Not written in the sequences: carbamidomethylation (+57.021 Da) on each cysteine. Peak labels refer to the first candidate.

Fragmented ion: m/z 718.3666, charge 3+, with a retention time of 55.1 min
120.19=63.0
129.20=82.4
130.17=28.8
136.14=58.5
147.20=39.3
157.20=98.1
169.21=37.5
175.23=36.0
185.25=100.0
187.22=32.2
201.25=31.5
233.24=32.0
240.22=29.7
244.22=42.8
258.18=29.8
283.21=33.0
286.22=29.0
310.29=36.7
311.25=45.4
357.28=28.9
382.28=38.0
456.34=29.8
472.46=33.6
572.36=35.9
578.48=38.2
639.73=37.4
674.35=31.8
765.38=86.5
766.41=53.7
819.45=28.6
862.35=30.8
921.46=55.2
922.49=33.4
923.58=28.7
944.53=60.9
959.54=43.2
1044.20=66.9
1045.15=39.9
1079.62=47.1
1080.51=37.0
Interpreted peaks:
147.20,y1 +K
310.29,y2 +Y
765.38,y7
921.46,y9 +GV
1079.62,y11 +SA
185.25,b2 +AL
862.35,b9
129.20,y1-H2O
572.36,b12-H2O++
157.20,a2
136.14,imm. Y
766.41,y7 13C
1080.51,y11 13C
Proposed sequence: ALVDAGYDGIVSAGVGNGNLYK (prob. 90%)
Bond coverage: 7 of 21 | Observed mass: 2152.078 Da | Residues the ladder does not order: A1-L2, V3-G9, I10-V11, S12-A13, G14-V15, G16-L20

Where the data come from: Species of origin: Escherichia coli. Sample details: material: cell pellet; medium: Mueller-Hinton II broth; time: overnight culture. The digest was prepared with trypsin. Precursors were fragmented using HCD; instrument: Orbitrap Fusion Lumos. MS2 resolution: low (0.5 m/z tolerance).